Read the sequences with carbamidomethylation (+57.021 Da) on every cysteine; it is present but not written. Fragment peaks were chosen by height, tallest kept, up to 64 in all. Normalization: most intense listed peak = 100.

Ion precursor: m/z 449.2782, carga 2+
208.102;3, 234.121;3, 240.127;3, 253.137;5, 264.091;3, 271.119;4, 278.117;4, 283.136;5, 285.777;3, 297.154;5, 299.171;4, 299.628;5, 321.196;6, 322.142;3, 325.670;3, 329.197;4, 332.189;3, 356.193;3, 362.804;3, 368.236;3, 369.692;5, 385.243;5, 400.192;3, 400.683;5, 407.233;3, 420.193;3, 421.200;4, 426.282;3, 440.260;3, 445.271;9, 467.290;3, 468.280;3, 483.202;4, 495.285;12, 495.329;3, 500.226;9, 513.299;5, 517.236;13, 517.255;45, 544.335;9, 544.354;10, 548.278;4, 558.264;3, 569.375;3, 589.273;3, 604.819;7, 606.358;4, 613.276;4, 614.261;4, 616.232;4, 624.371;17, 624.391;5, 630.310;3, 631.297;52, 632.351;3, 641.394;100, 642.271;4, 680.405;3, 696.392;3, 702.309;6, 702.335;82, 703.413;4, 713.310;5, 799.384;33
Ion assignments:
- 332.189: y3
- 445.271: y4
- 544.354: y5
- 641.394: y6
- 321.196: y6^2
- 385.243: y7^2
- 624.371: y6-NH3
- 240.127: b3-NH3
- 606.358: b7-NH3
- 440.260: parent-H2O^2
- 495.285: PVLGQ internal
Sequence: AGKPVLGQK - confident
Modified residues: none; Precursor mass error: -2.8 ppm; Bond coverage: 5 of 8; Order not fixed by the main ion series: A1-G2, G7-K9

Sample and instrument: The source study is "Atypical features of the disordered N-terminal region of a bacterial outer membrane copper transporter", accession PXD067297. The sample is from Caulobacter vibrioides NA1000. Experimental condition: strain: NA1000; medium: PYE. Digestion protease: trypsin. Mass spectrometer used: timsTOF Pro.